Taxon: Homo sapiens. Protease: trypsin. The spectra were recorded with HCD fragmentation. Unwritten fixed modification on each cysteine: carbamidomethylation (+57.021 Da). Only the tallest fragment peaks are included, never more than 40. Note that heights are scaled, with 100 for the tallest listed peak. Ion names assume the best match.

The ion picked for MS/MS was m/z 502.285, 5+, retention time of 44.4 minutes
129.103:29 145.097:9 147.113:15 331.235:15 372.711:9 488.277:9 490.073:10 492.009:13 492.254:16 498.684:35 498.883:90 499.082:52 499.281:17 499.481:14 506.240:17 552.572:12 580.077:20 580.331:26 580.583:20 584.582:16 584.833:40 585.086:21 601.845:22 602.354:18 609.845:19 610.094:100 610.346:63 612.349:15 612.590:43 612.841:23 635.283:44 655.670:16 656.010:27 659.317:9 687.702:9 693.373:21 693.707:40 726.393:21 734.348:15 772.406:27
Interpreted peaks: 129.103 = y1-H2O, 145.097 = a2, 147.113 = y1, 331.235 = y3, 498.684 = precursor-H2O^5, 498.883 = precursor-NH3^5, 499.082 = precursor-NH3^5 M+1, 499.281 = precursor-NH3^5 M+2, 499.481 = precursor-NH3^5 M+3, 601.845 = y11^2, 612.349 = y16^3, 655.670 = b17^3, 656.010 = b17^3 M+1, 693.373 = b18^3, 693.707 = b18^3 M+1, 726.393 = b19^3, 772.406 = b7
ID: ATEKDKVEIYKSFRPGDIVLAK (fairly confident)
PTMs: none
Formula: C114H187N29O34
Backbone bonds with an ion: 7 of 21
Residues the ladder does not order: A1-K6, E8-K11, S12-D17, L20-A21